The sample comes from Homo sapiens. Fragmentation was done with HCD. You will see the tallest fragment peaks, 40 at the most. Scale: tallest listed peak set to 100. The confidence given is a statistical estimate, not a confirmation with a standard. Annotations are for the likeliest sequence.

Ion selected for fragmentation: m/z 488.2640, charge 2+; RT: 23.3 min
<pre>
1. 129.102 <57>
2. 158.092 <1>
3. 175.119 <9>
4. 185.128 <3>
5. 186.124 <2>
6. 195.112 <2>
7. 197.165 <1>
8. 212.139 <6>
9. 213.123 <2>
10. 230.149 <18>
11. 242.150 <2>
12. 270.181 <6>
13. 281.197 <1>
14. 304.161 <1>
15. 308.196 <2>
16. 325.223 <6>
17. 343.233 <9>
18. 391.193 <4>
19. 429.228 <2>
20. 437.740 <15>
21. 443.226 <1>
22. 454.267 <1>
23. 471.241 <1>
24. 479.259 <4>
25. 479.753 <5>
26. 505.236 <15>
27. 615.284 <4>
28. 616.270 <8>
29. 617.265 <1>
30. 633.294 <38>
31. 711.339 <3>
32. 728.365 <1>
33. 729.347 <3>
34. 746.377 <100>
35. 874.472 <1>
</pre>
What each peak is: 175.119 = y1 | 304.161 = y2 | 391.193 = y3 | 505.236 = y4 | 633.294 = y5 | 746.377 = y6 | 874.472 = y7 | 437.740 = y7^2+ | 230.149 = b2 | 343.233 = b3 | 158.092 = y1-17 | 615.284 = y5-18 | 616.270 = y5-17 | 728.365 = y6-18 | 729.347 = y6-17 | 429.228 = y7-17^2+ | 212.139 = b2-18 | 213.123 = b2-17 | 325.223 = b3-18 | 454.267 = b4-17 | 479.259 = parent-18^2+ | 479.753 = parent-17^2+ | 242.150 = internal LQ | 443.226 = internal LQNS
Interpretation: TKLQNSER
Confidence: secure, 99%
Modified residues: none; Formula: C39H70N14O15; Calculated mass: 974.5145 Da; Error: -1.1 ppm; Intensity explained: 77%; Protein: Nuclear protein 1 (NUPR1, O60356); Protein positions: 68-75; Precursor neutral mass: 974.513 Da